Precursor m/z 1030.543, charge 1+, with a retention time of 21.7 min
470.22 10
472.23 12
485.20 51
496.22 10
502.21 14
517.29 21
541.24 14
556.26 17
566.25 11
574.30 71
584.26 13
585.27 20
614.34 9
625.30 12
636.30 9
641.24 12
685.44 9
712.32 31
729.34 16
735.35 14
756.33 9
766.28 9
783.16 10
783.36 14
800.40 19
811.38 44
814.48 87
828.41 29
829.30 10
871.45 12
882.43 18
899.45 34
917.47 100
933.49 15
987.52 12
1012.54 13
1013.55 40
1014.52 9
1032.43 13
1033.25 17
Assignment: SEERVQVAL 99%
Modifications: none | Formula: C43H75N13O16 | Explained intensity: 46% | Protein: Cytoplasmic dynein 1 heavy chain 1 (DYNC1H1, Q14204) | Location: 1315-1323 | Neutral mass: 1029.536 Da | Residues the ladder does not order: S1-E2, V5-Q6
Assigned peaks: 485.20 -> b4-NH3 | 502.21 -> b4 | 584.26 -> b5-NH3 | 685.44 -> y6 | 712.32 -> b6-NH3 | 729.34 -> b6 | 811.38 -> b7-NH3 | 814.48 -> y7 | 828.41 -> b7 | 871.45 -> a8 | 882.43 -> b8-NH3 | 899.45 -> b8 | 1012.54 -> p-H2O | 1013.55 -> p-NH3

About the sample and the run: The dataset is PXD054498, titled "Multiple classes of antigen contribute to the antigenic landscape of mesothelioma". The sample originates from Homo sapiens. The sample: material: pleural effusion cells; clinical group: epithelioid malignant pleural mesothelioma; extract: HLA class I peptides (W6/32 immunoprecipitation). The workflow contained no protease digestion step. The mass spectrometer used for acquisition was Bruker Daltonics timsTOF series.